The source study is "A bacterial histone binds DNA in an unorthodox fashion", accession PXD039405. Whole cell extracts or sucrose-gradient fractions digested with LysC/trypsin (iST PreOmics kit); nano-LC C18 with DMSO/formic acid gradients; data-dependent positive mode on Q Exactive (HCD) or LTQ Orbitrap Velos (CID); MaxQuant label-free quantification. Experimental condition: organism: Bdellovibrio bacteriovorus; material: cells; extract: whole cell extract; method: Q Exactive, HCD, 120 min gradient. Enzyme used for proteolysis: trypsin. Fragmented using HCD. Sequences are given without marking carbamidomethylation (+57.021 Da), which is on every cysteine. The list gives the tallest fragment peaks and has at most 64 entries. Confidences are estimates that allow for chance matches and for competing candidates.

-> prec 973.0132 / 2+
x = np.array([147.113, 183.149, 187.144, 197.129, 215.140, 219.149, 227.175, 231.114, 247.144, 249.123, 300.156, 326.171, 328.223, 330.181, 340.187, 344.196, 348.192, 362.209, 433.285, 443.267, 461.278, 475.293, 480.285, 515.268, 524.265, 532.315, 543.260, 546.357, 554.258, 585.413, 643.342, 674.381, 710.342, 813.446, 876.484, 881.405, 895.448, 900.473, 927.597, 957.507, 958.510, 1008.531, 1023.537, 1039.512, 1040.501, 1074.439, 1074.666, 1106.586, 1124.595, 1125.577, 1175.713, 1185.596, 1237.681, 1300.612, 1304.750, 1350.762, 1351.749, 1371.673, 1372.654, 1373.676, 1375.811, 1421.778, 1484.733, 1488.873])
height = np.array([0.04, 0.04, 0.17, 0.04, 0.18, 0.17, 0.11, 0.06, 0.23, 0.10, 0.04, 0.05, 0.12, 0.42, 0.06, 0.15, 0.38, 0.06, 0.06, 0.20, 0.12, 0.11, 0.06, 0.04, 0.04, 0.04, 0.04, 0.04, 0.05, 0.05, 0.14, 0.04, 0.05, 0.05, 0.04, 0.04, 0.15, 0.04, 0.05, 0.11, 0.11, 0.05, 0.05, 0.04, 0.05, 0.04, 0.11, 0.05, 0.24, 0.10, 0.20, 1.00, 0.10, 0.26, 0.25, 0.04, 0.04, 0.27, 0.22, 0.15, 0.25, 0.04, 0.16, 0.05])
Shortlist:
* VFTLLADPMGSGLYSFVK: 99%
Mods: none
Matched intensity: 63%
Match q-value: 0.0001
Species: Bdellovibrio bacteriovorus
Order taken from the database: V1-F2, P8-M9, G12-L13, S15-V17
Fragment matches:
* 147.113 = y1
* 480.285 = y4
* 643.342 = y5
* 813.446 = y7
* 900.473 = y8
* 957.507 = y9
* 1185.596 = y11
* 1300.612 = y12
* 1371.673 = y13
* 1484.733 = y14
* 247.144 = b2
* 348.192 = b3
* 461.278 = b4
* 330.181 = b3-H2O
* 443.267 = b4-H2O
* 219.149 = a2
* 187.144 = internal TL-CO
* 197.129 = internal TL-H2O
* 215.140 = internal TL
* 227.175 = internal LL
* 231.114 = internal FT-H2O
* 249.123 = internal FT
* 300.156 = internal LAD
* 328.223 = internal TLL
* 344.196 = internal FTL-H2O
* 362.209 = internal FTL
* 475.293 = internal FTLL
* 543.260 = internal PMGSGL
* 958.510 = y9 M+1